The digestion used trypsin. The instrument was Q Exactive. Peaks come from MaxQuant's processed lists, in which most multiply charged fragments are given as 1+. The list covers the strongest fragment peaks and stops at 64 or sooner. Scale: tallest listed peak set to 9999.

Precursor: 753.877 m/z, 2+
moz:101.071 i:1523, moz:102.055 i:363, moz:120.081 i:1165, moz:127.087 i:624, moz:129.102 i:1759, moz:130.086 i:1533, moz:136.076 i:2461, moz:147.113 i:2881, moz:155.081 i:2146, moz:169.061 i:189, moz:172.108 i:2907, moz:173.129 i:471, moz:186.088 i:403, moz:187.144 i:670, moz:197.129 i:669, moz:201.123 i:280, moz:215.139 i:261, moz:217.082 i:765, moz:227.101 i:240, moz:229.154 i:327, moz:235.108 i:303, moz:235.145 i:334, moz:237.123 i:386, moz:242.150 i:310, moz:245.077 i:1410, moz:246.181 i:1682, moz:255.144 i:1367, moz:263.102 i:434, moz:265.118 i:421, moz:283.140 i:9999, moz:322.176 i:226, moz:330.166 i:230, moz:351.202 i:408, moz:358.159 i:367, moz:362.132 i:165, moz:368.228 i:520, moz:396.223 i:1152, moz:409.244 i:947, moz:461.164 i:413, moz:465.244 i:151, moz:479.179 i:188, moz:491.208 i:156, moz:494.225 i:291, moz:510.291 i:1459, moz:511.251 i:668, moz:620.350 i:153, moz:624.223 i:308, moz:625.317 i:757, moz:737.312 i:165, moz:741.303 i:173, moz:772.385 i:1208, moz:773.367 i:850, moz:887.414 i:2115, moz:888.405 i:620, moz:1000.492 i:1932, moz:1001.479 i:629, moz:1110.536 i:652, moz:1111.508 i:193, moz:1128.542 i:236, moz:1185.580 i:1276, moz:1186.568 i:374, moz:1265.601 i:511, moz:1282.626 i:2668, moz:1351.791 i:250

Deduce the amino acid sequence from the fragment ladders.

The precursor sits at m/z 753.877 with charge 2+, so the neutral mass is 1505.739 Da.

y ladder as read from the C-terminus, with water plus a proton (19.018) as the base:
y1 147.113: +128.095 = K
y2 246.181: +99.068 = V
y3 409.244: +163.063 = Y
y4 510.291: +101.047 = T
y5 625.317: +115.026 = D
y6 772.385: +147.068 = F
y7 887.414: +115.029 = D
y8 1000.492: +113.078 = L/I
y9 1128.542: +128.050 = Q
y10 1185.580: +57.038 = G
y11 1282.626: +97.046 = P
Spacing between the final y ion and MH+: 224.12 = a gap (residues unknown)

Result: <224.12>PGQLDFDTYVK, incomplete where a mass is shown. Each L may be isoleucine.

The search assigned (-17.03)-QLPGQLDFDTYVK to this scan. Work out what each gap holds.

224.12 Da is (-17.03)-QL, whose residues add up to 224.116.
The peptide's calculated mass is 1505.740 Da.

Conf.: 99%
Fragment ions:
mz,ion
101.071,imm(Q)
120.081,imm(F)
127.087,int(PG-CO)
129.102,y1-H2O
130.086,y1-NH3
136.076,imm(Y)
147.113,y1
155.081,int(PG)
186.088,int(GQ)
197.129,a2
217.082,int(DT)
229.154,y2-NH3
235.108,int(DF-CO)
237.123,int(TY-CO)
242.150,int(QL)
246.181,y2
263.102,int(DF)
265.118,int(TY)
283.140,int(PGQ)
322.176,b3
396.223,int(LPGQ)
409.244,y3
479.179,int(DFDT)
510.291,y4
511.251,int(PGQLD)
625.317,y5
772.385,y6
887.414,y7
1000.492,y8
1110.536,y9-H2O
1128.542,y9
1185.580,y10
1265.601,y11-NH3
1282.626,y11